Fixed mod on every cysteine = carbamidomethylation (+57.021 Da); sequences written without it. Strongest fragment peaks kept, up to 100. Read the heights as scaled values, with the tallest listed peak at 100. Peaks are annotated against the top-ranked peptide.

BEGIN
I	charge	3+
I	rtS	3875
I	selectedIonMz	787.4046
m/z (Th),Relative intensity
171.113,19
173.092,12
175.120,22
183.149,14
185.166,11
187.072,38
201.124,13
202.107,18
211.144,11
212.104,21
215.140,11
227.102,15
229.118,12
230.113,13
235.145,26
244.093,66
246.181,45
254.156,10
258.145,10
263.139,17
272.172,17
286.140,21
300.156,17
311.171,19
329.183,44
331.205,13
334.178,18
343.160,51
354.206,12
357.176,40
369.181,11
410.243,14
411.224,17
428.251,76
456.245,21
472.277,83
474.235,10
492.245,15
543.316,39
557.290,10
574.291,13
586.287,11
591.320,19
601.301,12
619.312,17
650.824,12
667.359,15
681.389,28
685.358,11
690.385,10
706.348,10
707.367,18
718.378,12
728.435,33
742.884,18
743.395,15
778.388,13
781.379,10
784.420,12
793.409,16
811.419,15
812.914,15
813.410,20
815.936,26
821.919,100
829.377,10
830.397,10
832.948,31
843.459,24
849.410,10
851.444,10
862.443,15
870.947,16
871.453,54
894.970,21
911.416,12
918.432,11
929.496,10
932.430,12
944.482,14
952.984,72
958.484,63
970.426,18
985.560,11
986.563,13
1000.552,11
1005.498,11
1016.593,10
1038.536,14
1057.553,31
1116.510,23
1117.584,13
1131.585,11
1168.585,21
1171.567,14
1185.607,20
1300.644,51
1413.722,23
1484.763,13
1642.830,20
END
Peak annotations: 246.181 [y2 +VK], 472.277 [y4 +PE], 543.316 [y5 +A], 728.435 [y7 +GK], 843.459 [y8 +D], 958.484 [y9 +D], 1057.553 [y10 +V], 1185.607 [y11 +Q], 1300.644 [y12 +D], 650.824 [y12^2+], 1413.722 [y13 +L], 707.367 [y13^2+], 1484.763 [y14 +A], 742.884 [y14^2+], 793.409 [y15^2+ +T], 1642.830 [y16 +G], 821.919 [y16^2+], 871.453 [y17^2+ +V], 952.984 [y18^2+ +Y], 286.140 [b3 +VGE], 343.160 [b4 +G], 456.245 [b5 +I], 619.312 [b6 +Y], 718.378 [b7 +V], 1168.585 [y11-NH3], 812.914 [y16-H2O^2+], 813.410 [y16-NH3^2+], 862.443 [y17-H2O^2+], 601.301 [b6-H2O], 258.145 [a3], 428.251 [a5], 690.385 [a7], 171.113 [int. GI], 173.092 [int. TA], 187.072 [int. GE], 201.124 [int. LD-CO], 212.104 [int. GTA-H2O], 227.102 [int. PE], 229.118 [int. LD], 230.113 [int. GTA], 235.145 [int. YV-CO], 244.093 [int. DQ], 263.139 [int. YV], 300.156 [int. EGI], 329.183 [int. VGTA], 334.178 [int. GIY], 357.176 [int. LDQ]
Call: VGEGIYVGTALDQVDDGKAPEVK
Estimated confidence: 99%
PTMs: none; Chemical formula: C103H166N26O37; Calculated monoisotopic mass: 2359.1907 Da; Precursor error: +0.5 ppm; Cleavages seen: 17 of 22; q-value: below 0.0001; Protein match: FirrV-1-B30 (Esi_0216_0007, D7FRK8); Observed mass: 2359.192 Da

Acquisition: The sample was prepared from Ectocarpus siliculosus. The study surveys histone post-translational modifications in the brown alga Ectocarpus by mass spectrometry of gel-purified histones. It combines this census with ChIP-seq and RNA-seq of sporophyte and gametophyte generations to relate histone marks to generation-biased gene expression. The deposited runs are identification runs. Experimental condition: strain: Ec32; material: histones from isolated nuclei; extract: acid-extracted histones, SDS-PAGE gel band, protease digest. Protein cleavage by trypsin. Tandem mass spectra were obtained on Q Exactive HF-X by means of HCD fragmentation.